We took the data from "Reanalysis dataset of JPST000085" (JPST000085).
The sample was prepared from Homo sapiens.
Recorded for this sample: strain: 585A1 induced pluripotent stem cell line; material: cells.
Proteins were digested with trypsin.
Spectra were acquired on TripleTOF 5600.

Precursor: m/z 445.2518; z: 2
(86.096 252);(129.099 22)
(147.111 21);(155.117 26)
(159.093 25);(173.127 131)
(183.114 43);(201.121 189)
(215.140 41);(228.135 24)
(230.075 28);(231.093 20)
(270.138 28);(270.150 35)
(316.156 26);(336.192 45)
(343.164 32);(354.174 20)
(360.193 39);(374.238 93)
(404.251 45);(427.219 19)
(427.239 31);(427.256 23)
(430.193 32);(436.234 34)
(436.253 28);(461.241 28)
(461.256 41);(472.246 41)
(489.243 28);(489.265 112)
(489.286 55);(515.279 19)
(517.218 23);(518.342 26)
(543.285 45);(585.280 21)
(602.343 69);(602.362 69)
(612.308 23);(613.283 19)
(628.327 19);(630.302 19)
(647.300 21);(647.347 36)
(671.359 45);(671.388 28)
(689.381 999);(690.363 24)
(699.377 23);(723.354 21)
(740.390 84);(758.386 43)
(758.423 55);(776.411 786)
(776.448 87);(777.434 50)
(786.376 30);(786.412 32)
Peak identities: imm. L/I 86.096 | y1 147.111 | a2 173.127 | b2-18 183.114 | b2 201.121 | internal NL 228.135 | internal DN 230.075 | b3-18 270.150 | y6-18^2 336.192 | y3 374.238 | internal SLDN 430.193 | parent-18^2 436.253 | y4-17 472.246 | y4 489.265 | y5 602.343 | b6-18 612.308 | b6-17 613.283 | b6 630.302 | y6-18 671.359 | y6 689.381 | y7-18 758.386 | y7 776.411
Possible peptides:
1. LSSLDNLK (near certain, 99%)
Calculated mass: 888.4916 Da; Matched intensity: 70%; Bonds covered: 7 of 7; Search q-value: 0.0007; Source protein: Cytoskeleton-associated protein 4 (CKAP4, Q07065); Protein positions: 533-540; Measured neutral mass: 888.489 Da; Residues the ladder does not order: none